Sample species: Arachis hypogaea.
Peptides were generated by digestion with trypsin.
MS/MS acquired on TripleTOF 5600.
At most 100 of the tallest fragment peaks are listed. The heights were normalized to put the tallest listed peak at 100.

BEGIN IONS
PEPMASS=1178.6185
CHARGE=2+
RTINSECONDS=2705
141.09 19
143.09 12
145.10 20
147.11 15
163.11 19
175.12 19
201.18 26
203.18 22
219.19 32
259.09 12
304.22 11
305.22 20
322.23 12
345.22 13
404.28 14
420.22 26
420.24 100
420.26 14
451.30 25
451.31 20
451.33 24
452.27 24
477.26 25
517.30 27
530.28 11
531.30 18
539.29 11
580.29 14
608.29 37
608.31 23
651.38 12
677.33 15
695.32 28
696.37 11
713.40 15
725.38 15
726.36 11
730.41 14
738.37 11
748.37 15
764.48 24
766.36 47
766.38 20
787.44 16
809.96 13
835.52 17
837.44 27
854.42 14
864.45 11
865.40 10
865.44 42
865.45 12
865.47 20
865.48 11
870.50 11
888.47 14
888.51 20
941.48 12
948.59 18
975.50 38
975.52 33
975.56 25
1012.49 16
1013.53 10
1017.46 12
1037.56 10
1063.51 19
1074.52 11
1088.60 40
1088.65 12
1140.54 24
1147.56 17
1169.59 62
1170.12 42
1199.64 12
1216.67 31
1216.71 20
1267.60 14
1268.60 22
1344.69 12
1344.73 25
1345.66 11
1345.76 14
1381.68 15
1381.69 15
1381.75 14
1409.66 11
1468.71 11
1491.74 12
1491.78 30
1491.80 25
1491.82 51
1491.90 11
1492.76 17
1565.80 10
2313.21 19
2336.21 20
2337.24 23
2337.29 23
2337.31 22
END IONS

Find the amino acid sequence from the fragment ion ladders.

Neutral mass 2355.222 Da (precursor m/z 1178.6185, 2+).

y series, C-terminal residue first, counted from water plus a proton (19.018):
y1 175.12: +156.10 = R
y3 345.22: +170.10 = a gap, perhaps A + V, or G + L/I
y5 517.30: +172.08 = a gap, perhaps A + T
y7 730.41: +213.11 = a gap, perhaps G + R, or N + V
y8 787.44: +57.03 = G
y10 975.52: +188.08 = a gap, perhaps G + M, or S + T
y11 1088.60: +113.08 = L/I
y12 1216.67: +128.07 = Q
y13 1344.73: +128.06 = Q
y14 1491.78: +147.05 = F
Last y ion to MH+: 864.45 = an open gap

The b ladder begins at 1.007 (a proton) and is read from the N-terminus:
b1 420.24: +419.23 = D with the terminal +304.21
b2 477.26: +57.02 = G
b3 608.31: +131.05 = M
b4 695.32: +87.01 = S
b5 766.36: +71.04 = A
b6 865.44: +99.08 = V
b7 1012.49: +147.05 = F
b8 1140.54: +128.05 = Q
b9 1268.60: +128.06 = Q
b10 1381.69: +113.09 = L/I
b11 1468.71: +87.02 = S

Across the two ladders, b 1468.71 to the complement of y 787.44: 101.09 = T

Putting the steps together: (+304.21)-DGMSAVFQQLSTG[gap 213.11][gap 172.08][gap 170.10]R. This is not a full sequence. Each L may be isoleucine.

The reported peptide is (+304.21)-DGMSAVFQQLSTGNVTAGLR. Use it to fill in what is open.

- NV: calculated 213.111, observed 213.11
- TA: calculated 172.085, observed 172.08
- GL: calculated 170.106, observed 170.10
The peptide's calculated mass is 2355.216 Da.

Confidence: 99%
Assignments:
175.12,y1
345.22,y3
420.24,b1
477.26,b2
517.30,y5
608.31,b3
677.33,b4-H2O
695.32,b4
713.40,y7-NH3
730.41,y7
738.37,a5
748.37,b5-H2O
766.36,b5
787.44,y8
837.44,a6
865.44,b6
888.47,y9
975.52,y10
1012.49,b7
1088.60,y11
1140.54,b8
1169.59,parent-H2O++
1170.12,parent-NH3++
1199.64,y12-NH3
1216.67,y12
1268.60,b9
1344.73,y13
1381.69,b10
1468.71,b11
1491.78,y14